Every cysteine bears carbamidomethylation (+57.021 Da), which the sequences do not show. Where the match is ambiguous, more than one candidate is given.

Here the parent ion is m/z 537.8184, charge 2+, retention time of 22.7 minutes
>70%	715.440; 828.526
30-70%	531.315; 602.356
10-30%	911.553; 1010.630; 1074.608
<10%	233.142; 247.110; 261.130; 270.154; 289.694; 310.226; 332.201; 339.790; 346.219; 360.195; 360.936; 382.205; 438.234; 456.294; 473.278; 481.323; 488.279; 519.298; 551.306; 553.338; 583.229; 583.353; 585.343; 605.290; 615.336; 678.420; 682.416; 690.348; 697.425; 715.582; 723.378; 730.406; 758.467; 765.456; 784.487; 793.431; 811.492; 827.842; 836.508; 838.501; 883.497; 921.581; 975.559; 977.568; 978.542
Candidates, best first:
1. VM[Oxidation]LLAPTSVK: firm
PTMs: oxidation on M2
Formula: C48H87N11O14S
Monoisotopic mass: 1073.6155 Da
Precursor mass error: +6.3 ppm
Bonds covered: 5 of 9
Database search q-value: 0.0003
Residues the ladder does not order: P6-K10
Peak annotations: 247.110 b2, 332.201 a3, 360.195 b3, 473.278 b4, 488.279 y9(2+), 531.315 y5, 602.356 y6, 678.420 b7-64, 697.425 y7-18, 715.440 y7, 765.456 b8-64, 811.492 y8-17, 828.526 y8, 911.553 y9-64, 975.559 y9

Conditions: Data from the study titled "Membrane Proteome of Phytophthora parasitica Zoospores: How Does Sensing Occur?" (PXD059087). organism=Phytophthora nicotianae. Sample details: material: zoospore flagella membrane fraction; time: zoospore stage; medium: V8 liquid medium, then 2% water agar for 7 days, zoospores released in water; extract: membrane-enriched (Mem-PER), SDS-PAGE gel band in-gel tryptic digest. Enzyme: trypsin. Measurements were performed with timsTOF Pro as the instrument.